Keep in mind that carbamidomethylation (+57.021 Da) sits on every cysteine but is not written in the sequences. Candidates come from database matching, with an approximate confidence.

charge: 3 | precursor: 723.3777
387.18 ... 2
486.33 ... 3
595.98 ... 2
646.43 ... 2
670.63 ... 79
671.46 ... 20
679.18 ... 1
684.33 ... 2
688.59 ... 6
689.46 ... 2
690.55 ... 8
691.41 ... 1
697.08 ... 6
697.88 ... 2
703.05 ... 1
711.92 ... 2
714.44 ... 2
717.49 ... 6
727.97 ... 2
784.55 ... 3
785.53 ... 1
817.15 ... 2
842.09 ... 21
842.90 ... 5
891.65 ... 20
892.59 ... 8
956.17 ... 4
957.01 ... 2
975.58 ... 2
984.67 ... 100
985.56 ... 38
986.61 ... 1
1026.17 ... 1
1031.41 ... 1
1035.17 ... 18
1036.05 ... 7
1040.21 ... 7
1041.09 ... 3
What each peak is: {"727.97": "y12²⁺", "784.55": "y13²⁺ +I", "891.65": "y15²⁺ +VD", "956.17": "y16²⁺ +E", "984.67": "y17²⁺ +G", "1035.17": "y18²⁺ +T", "690.55": "y18³⁺", "387.18": "b4", "714.44": "b7 +VDI", "842.09": "y14²⁺ or b15²⁺", "717.49": "prec-H2O³⁺"}
Proposed sequence: VTGEVDIYTATQFKEPIEK
Chance of being right: 99%
Mass error: +3.0 ppm; Share of listed intensity explained: 48%; Backbone bonds with an ion: 6 of 18; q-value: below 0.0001; Source protein: Anti-sigma factor antagonist (B2M23_11780, A0AAC9QUH5); Protein positions: 16-34; Taxon: Eubacterium limosum

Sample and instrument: The sample comes from Eubacterium limosum. The sample: strain: ATCC 8486; genome: CP019962.1; material: cells; treatment: gamma-butyrobetaine as growth substrate; dose: 50 mM; medium: defined anaerobic low salt medium. Digestion protease: trypsin. The peptides were measured on Orbitrap Fusion. Expect fragment mass errors of up to 0.5 m/z.